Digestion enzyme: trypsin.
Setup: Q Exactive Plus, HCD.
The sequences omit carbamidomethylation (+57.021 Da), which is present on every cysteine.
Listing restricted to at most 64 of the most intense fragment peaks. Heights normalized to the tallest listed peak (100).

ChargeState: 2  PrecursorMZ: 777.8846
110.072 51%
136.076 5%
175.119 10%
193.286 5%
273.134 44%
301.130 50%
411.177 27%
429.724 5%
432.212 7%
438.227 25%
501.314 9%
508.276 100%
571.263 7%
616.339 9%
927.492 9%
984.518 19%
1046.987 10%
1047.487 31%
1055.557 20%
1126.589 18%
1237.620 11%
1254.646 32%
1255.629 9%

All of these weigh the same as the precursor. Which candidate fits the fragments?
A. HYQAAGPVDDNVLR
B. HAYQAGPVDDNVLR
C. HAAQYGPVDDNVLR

The answer is A. Matched b and y ions stand at 10 for A, 7 for B and 6 for C.

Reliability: 99%
What each peak is: immonium H 110.072, immonium Y 136.076, y1+ 175.119, a2+ 273.134, b2+ 301.130, b3-H2O+ 411.177, y4+ 501.314, b5+ 571.263, y5+ 616.339, y8+ 927.492, y9+ 984.518, y10+ 1055.557, y11+ 1126.589, y12-NH3+ 1237.620, y12+ 1254.646